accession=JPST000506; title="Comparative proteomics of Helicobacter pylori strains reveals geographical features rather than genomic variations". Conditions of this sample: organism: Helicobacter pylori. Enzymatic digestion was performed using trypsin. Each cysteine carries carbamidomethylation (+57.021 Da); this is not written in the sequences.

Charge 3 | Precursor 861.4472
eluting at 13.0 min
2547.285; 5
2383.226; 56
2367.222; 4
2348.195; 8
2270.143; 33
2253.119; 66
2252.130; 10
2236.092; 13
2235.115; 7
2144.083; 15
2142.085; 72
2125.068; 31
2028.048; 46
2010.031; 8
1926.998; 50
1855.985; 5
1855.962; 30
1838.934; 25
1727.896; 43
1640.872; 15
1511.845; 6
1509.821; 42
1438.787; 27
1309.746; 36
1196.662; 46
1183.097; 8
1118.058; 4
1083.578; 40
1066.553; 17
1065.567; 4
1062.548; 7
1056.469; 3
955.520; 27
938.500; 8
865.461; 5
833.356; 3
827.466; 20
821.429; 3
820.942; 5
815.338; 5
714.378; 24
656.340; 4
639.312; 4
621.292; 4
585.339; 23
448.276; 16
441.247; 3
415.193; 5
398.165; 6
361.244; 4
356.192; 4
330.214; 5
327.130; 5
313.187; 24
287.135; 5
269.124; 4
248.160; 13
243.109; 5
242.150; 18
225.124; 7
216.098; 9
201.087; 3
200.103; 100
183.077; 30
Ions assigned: 200.103 = b2 | 2142.085 = y19 | 2253.119 = y20-17 | 2383.226 = y21 | 1926.998 = y17 | 1196.662 = y10 | 2028.048 = y18 | 1727.896 = y15 | 1509.821 = y13 | 1083.578 = y9 | 1309.746 = y11 | 2270.143 = y20 | 2125.068 = y19-17 | 183.077 = b2-17 | 1855.962 = y16 | 955.520 = y8 | 1438.787 = y12 | 1838.934 = y16-17 | 313.187 = b3 | 714.378 = y6 | 585.339 = y5 | 827.466 = y7 | 242.150 = int. QL | 1066.553 = y9-17 | 448.276 = y4 | 1640.872 = y14 | 248.160 = y2 | 2252.130 = y20-18 | 216.098 = int. NT | 2010.031 = y18-18 | 938.500 = y8-17 | 1062.548 = y19-18^2 | 820.942 = y14^2 | 415.193 = int. QNTA | 243.109 = int. QN | 287.135 = int. NTA | 356.192 = int. LQN | 1065.567 = y9-18 | 361.244 = y3 | 639.312 = b6-17 | 656.340 = b6 | 269.124 = int. NTA-18 | 441.247 = b4 | 1056.469 = b10-17 | 201.087 = int. AE
Best match: AQLQNTAQSMAELLQQIEHSITK (confident, 99%)
Modified residues: none; Chemical formula: C109H184N32O38S; Bond coverage: 20 of 22; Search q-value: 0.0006